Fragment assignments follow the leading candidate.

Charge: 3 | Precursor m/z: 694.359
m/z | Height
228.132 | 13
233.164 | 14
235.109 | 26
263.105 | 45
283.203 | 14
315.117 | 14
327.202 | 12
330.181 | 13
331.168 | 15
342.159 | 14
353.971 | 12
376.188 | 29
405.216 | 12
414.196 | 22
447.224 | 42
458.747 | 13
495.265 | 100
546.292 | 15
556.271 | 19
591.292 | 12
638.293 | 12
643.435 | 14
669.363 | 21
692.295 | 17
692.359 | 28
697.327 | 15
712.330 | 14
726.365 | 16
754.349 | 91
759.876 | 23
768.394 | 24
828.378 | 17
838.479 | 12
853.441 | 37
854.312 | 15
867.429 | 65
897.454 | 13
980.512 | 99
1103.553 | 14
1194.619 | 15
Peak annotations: int. VQ (228.132), a2 (235.109), b2 (263.105), int. NVL (327.202), b3 (376.188), int. AVQD (414.196), b4 (447.224), y4 (495.265), b5 (546.292), y6 (697.327), y7 (754.349), y14-NH3 2+ (759.876), y14 2+ (768.394), y16 2+ (853.441), y8 (867.429), y9 (980.512)
Leading candidate: FDLAVQDVNVLLGSDPNHK
Confidence: firm
Share of listed intensity explained: 65%

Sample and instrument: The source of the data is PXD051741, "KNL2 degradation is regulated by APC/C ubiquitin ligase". Source organism: Arabidopsis thaliana. Recorded for this sample: extract: IgG bead affinity purification, in-gel tryptic digest. The enzyme used for digestion was trypsin. Data acquired on maXis.